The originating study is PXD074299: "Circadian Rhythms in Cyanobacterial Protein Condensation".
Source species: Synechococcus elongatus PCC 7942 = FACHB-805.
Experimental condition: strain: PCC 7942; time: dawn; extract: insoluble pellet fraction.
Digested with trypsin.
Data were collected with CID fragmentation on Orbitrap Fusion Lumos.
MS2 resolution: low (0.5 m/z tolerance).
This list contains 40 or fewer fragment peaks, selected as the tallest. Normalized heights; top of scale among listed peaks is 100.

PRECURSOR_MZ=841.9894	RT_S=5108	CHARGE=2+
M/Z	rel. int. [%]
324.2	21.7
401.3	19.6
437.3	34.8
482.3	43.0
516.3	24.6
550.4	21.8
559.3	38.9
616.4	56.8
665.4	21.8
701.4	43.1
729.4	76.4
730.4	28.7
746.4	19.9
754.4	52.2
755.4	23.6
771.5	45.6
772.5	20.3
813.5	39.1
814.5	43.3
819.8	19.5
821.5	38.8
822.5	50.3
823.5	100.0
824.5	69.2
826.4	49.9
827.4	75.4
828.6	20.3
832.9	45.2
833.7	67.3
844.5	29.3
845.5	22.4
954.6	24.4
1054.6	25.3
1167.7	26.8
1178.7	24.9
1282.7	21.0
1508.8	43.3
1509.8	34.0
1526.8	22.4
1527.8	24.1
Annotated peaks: y4 at 516.3, y8 at 954.6, b4 at 559.3, b5 at 616.4, b6 at 729.4, b7 at 844.5, b9 at 1054.6, b10 at 1167.7, b13 at 1508.8, y7-17 at 822.5, b7-18 at 826.4, b7-17 at 827.4, a6 at 701.4, precursor-18^2 at 832.9, b6 isotope at 730.4, b7-17 isotope at 828.6, b13 isotope at 1509.8
Assignment: (tmt)-SAGNGIDPLILIDR, near certain
Calculated mass: 1681.9566 Da
Bonds covered: 7 of 13
Protein: Valine--tRNA ligase (valS, Q5N3J4)
Organism: Synechococcus sp.
Observed mass: 1681.964 Da
Residues the ladder does not order: S1-N4, P8-L9, L11-D13